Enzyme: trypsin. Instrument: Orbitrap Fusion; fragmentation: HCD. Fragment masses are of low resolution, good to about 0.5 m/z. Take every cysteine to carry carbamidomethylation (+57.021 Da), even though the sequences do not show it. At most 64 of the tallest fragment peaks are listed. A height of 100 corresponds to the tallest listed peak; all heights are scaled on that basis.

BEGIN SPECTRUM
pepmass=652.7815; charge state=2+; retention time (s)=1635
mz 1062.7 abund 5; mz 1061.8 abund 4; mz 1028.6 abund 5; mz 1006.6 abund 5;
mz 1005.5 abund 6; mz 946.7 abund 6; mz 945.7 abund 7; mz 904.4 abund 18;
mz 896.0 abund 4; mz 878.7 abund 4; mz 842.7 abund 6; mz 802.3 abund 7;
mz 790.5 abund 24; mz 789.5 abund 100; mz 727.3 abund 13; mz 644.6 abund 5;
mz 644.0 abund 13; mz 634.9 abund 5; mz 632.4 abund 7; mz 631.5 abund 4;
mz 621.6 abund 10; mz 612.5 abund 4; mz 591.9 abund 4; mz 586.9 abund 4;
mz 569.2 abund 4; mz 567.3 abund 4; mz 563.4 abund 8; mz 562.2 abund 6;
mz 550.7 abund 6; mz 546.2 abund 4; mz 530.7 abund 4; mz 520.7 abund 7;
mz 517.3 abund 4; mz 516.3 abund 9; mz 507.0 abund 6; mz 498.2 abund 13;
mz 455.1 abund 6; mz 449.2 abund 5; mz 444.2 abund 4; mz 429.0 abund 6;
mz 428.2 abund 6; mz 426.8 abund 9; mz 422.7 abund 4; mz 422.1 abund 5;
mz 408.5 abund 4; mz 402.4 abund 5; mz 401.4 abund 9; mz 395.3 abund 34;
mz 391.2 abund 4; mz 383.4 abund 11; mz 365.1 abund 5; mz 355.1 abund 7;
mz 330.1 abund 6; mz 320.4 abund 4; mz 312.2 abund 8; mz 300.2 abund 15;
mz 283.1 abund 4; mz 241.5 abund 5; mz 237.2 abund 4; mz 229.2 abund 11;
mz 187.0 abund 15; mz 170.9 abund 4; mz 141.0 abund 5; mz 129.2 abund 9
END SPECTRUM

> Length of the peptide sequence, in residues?
11 residues long.

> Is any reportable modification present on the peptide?
No.

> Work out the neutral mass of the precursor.
By the relation M = (m/z − 1.00728) × 2, M is 1303.548 Da.

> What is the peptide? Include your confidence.
1. ADLTDPENCNR, probability 99%

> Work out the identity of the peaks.
| m/z | ion |
|---|---|
| 187.0 | b2 |
| 300.2 | b3 |
| 383.4 | b4-H2O |
| 395.3 | y6^2+ |
| 401.4 | b4 |
| 449.2 | y3 |
| 498.2 | b5-H2O |
| 516.3 | b5 |
| 517.3 | b5 isotope |
| 546.2 | y4-NH3 |
| 563.4 | y4 |
| 644.0 | precursor-H2O^2+ |
| 789.5 | y6 |
| 790.5 | y6 isotope |
| 904.4 | y7 |
| 1005.5 | y8 |
| 1006.6 | y8 isotope |

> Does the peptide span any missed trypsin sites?
There are none.